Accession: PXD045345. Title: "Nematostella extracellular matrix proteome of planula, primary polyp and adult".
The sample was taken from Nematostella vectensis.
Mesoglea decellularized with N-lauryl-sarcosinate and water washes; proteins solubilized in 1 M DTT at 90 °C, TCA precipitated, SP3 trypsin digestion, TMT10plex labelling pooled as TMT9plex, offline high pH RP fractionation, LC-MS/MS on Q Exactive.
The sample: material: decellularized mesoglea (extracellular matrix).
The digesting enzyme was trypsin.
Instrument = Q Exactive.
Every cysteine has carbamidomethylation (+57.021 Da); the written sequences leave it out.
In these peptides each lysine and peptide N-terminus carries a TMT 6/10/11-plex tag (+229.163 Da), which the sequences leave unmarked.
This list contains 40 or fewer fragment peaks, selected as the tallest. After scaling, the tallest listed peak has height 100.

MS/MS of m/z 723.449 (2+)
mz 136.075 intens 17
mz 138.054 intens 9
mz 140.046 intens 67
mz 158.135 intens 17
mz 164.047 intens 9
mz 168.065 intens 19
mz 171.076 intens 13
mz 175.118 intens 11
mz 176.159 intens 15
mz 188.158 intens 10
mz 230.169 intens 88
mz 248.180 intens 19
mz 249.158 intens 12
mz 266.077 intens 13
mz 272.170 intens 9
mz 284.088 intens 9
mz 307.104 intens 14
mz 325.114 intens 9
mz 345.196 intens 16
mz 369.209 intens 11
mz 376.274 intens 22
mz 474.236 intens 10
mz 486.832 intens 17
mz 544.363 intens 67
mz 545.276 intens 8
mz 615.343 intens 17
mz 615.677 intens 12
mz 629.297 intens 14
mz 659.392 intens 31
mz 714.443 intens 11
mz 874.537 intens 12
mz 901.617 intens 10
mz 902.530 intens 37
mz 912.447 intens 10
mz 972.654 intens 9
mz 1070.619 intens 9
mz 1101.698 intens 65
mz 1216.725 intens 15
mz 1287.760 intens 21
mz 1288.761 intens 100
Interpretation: DEAKPAK
P(correct): 99%
Modified residues: only the fixed ones | Calculated mass: 1444.8858 Da | Share of listed intensity explained: 43% | Backbone bonds with an ion: 5 of 6 | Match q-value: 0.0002 | Order not fixed by the main ion series: P5-A6
Fragment matches:
376.274: y1 +K
544.363: y3 +PA
901.617: y4 +K
972.654: y5 +A
486.832: y5^2
1101.698: y6 +E
345.196: b1 +D
474.236: b2 +E
545.276: b3 +A
902.530: b4 +K
1070.619: b6 +PA
874.537: a4
714.443: p-H2O^2
230.169: tag ion